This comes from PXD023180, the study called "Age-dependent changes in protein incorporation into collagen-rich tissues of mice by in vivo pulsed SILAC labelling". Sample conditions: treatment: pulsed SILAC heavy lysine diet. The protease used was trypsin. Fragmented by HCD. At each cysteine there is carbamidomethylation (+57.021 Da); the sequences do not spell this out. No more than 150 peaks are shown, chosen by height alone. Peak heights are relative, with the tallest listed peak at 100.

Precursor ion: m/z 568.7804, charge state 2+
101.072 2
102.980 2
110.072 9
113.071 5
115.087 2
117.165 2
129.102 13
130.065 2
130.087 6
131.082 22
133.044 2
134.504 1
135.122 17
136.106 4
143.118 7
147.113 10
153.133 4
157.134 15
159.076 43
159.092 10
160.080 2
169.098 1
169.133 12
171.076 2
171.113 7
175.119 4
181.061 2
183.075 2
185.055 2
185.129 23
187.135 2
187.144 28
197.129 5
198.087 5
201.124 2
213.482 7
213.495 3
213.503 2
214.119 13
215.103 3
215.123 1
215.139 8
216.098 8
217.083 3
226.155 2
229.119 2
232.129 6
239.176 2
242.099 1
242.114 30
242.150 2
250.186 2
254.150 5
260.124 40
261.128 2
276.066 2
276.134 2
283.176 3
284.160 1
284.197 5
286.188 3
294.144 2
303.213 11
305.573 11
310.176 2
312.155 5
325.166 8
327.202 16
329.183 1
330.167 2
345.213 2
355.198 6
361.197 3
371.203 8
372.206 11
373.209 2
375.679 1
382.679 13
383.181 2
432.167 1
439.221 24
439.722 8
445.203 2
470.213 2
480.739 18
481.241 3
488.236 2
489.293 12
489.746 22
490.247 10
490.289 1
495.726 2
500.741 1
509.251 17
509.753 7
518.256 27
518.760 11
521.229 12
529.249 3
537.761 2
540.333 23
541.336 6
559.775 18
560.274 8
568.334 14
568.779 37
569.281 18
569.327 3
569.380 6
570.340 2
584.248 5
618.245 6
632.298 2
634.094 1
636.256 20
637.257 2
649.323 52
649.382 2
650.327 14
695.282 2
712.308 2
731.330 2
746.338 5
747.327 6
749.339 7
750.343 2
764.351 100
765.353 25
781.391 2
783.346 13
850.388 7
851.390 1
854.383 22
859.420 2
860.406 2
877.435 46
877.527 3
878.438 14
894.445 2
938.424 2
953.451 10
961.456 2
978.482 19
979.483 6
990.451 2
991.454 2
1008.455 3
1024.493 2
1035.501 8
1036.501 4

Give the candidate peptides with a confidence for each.
TGTLDCWRK
Confidence: 99%

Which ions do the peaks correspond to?
ion	m/z
y1	147.113
y2	303.213
y3	489.293
y4	649.323
y4++	325.166
y5	764.351
y5++	382.679
y6	877.435
y6++	439.221
y7	978.482
y7++	489.746
y8	1035.501
y8++	518.256
b2	159.076
b3	260.124
b5	488.236
b8	990.451
b8++	495.726
y1-H2O	129.102
y1-NH3	130.087
y2-NH3	286.188
y4-NH3	632.298
y5-H2O	746.338
y5-NH3	747.327
y6-H2O	859.420
y6-NH3	860.406
y7-NH3	961.456
y7-H2O++	480.739
y8-H2O++	509.251
b3-H2O	242.114
b4-H2O	355.198
a2	131.082
a3	232.129
precursor-H2O++	559.775
precursor++	568.779
TL-CO internal	187.144
TL-H2O internal	197.129
LD-CO internal	201.124
TL internal	215.139
LD internal	229.119
DC internal	276.066
TLD-H2O internal	312.155
TLD internal	330.167
DCWR internal	618.245
imm C(cam)	133.044
imm W	159.092
b2 isotope	160.080
b3 isotope	261.128
y5++ isotope	383.181
y6++ isotope	439.722
y7-H2O++ isotope	481.241
y7++ isotope	490.247
y8-H2O++ isotope	509.753
y8++ isotope	518.760
precursor-H2O++ isotope	560.274
precursor++ isotope	569.281
y4 isotope	650.327
y5 isotope	765.353
y6 isotope	878.438
y7 isotope	979.483
b8 isotope	991.454
y8 isotope	1036.501

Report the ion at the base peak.
m/z 764.351 is identified as y5, representing the last 5 residues (DCWRK), charge 1+.

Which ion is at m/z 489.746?
m/z 489.746 is labelled y7++, which refers to the last 7 residues (TLDCWRK), charge 2+.

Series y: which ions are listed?
y1, y2, y3, y4, y5, y6, y7 and y8.

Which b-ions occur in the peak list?
b2, b3, b5 and b8.